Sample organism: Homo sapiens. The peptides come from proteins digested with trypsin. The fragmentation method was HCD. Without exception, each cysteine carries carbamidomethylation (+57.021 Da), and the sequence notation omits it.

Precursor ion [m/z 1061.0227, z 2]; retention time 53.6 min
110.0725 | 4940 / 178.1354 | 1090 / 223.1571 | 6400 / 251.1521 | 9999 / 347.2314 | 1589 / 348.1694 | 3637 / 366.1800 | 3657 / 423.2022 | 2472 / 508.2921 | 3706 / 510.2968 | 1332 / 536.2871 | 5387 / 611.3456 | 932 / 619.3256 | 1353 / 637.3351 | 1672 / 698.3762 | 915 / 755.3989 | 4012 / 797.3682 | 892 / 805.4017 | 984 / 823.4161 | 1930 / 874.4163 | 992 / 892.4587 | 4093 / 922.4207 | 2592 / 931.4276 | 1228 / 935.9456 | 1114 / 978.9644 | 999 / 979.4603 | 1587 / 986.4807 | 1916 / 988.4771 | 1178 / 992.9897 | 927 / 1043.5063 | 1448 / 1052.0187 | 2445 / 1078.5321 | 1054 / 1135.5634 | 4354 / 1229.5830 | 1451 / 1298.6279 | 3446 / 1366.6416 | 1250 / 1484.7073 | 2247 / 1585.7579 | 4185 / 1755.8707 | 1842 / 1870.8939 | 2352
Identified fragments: 347.2314 = y3 +SLK; 510.2968 = y4 +Y; 611.3456 = y5 +T; 698.3762 = y6 +S; 755.3989 = y7 +G; 892.4587 = y8 +H; 1078.5321 = y9 +W; 1135.5634 = y10 +G; 1298.6279 = y11 +Y; 1484.7073 = y12 +W; 1585.7579 = y13 +T; 1755.8707 = y15 +GI; 1870.8939 = y16 +D; 935.9456 = y16^2; 251.1521 = b2 +HL; 366.1800 = b3 +D; 423.2022 = b4 +G; 536.2871 = b5 +I; 637.3351 = b6 +T; 823.4161 = b7 +W; 986.4807 = b8 +Y; 1043.5063 = b9 +G; 1229.5830 = b10 +W; 1366.6416 = b11 +H; 931.4276 = b16^2; 348.1694 = b3-H2O; 619.3256 = b6-H2O; 805.4017 = b7-H2O; 797.3682 = b14-H2O^2; 922.4207 = b16-H2O^2; 978.9644 = b17-H2O^2; 223.1571 = a2; 508.2921 = a5; 1052.0187 = precursor-H2O^2; 110.0725 = H immonium; 979.4603 = b17-H2O^2+i
First choice: HLDGITWYGWHGSTYSLK
Posterior probability: 99%
Runners-up: none close
Theoretical neutral mass: 2120.0116 Da | Share of listed intensity explained: 96% | Bonds covered: 15 of 17 | Taxon: Homo sapiens | Neutral mass: 2120.031 Da | Order taken from the database: H1-L2, L17-K18